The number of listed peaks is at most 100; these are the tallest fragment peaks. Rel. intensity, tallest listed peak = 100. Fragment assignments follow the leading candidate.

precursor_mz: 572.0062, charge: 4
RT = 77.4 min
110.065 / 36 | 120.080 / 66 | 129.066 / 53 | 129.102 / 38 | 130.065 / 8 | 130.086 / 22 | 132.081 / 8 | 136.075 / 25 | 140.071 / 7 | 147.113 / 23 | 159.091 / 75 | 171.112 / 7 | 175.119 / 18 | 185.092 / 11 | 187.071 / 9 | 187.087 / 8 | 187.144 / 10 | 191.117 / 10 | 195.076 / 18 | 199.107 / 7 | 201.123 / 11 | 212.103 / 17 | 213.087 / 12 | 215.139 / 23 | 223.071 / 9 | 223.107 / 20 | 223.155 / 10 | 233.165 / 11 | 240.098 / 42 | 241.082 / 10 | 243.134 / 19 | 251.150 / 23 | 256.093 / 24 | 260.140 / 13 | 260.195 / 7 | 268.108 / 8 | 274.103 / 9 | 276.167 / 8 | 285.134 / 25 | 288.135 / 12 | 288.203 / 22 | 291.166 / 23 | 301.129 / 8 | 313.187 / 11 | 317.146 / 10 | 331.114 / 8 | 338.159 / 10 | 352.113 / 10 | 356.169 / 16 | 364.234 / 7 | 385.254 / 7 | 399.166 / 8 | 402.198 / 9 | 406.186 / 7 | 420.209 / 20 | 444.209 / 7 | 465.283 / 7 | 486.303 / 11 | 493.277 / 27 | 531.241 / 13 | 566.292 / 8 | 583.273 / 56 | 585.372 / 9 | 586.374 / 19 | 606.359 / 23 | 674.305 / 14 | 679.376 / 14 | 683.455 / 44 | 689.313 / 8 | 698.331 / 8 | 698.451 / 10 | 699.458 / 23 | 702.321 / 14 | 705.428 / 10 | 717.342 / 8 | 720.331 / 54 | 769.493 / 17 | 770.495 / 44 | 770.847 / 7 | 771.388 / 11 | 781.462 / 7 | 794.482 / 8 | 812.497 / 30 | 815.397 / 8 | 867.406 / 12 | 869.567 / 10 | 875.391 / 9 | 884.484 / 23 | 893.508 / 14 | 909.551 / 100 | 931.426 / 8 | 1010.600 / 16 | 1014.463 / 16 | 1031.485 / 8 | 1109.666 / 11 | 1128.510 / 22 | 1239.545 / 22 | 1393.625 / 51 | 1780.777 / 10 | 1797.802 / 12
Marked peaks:
* 147.11 = y1
* 291.17 = y3
* 420.21 = y4
* 583.27 = y5
* 720.33 = y6
* 867.41 = y7
* 1014.46 = y8
* 1128.51 = y9
* 1393.63 = y11
* 770.85 = y12^2+
* 1797.80 = y14
* 129.10 = y1-H2O
* 130.09 = y1-NH3
* 402.20 = y4-H2O
* 702.32 = y6-H2O
* 1239.55 = y10-NH3
* 1780.78 = y14-NH3
* 240.10 = b2-H2O
* 241.08 = b2-NH3
* 256.09 = int EGS-H2O
* 274.10 = int EGS
* 356.17 = int AFH
* 120.08 = Imm-F
* 136.08 = Imm-Y
* 159.09 = Imm-W
Candidate: EQETWAFHQNFFHYEGSK (secure)
PTMs: none
Chemical formula: C106H137N27O31
Error: -0.7 ppm
Bonds covered: 11 of 17
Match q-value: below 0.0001
From protein: Glycoside hydrolase family 38 central domain-containing protein (g.41821, A0A1B6ERN5)
Residues the ladder does not order: E1-T4, W5-A6, H8-Q9, G16-S17
Likely interfering peptide: IEIHLVTPEGLRPLK, charge 3, m/z 572.35; its peaks: b2 243.13, y2 260.20, b4 493.28, b5 606.36, y6 683.46, b6 705.43, y7 812.50, y8 909.55, y9 1010.60, y10 1109.67

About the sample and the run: Protein digestion was performed with trypsin. Recorded on Orbitrap Fusion Lumos.